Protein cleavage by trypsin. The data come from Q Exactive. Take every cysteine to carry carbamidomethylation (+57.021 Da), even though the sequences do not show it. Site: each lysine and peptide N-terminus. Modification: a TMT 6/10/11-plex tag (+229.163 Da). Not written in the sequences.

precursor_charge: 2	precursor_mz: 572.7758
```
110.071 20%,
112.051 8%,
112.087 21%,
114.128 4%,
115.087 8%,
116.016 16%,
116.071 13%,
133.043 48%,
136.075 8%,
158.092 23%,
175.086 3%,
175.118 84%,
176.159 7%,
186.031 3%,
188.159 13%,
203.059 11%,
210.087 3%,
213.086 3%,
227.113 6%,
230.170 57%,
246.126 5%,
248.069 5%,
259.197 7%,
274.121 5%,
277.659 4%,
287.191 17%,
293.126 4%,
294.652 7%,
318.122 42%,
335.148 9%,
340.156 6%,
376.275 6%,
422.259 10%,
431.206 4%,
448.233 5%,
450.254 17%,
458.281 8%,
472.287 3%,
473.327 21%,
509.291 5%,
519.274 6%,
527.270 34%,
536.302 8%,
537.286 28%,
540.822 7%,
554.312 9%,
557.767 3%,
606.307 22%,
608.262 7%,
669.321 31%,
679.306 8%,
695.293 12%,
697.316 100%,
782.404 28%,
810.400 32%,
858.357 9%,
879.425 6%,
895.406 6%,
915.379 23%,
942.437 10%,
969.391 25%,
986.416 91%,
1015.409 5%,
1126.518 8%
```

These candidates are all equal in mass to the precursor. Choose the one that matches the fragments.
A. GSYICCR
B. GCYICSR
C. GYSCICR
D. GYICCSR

GYSCICR, candidate C. Counting the matched b and y ions gives 7 for A, 3 for B, 11 for C and 5 for D.

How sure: 99%
Ion assignments: imm R-NH3 112.087, imm C(cam) 133.043, imm Y 136.075, y1-NH3 158.092, y1 175.118, cleaved tag 230.170, internal CI-CO 246.126, internal SC 248.069, a1 259.197, internal CI 274.121, b1 287.191, y2-NH3 318.122, y2 335.148, a2 422.259, y3-NH3 431.206, y3 448.233, b2 450.254, a3 509.291, b3-H2O 519.274, b3 537.286, y4 608.262, a4 669.321, b4-H2O 679.306, y5 695.293, b4 697.316, a5 782.404, b5 810.400, y6 858.357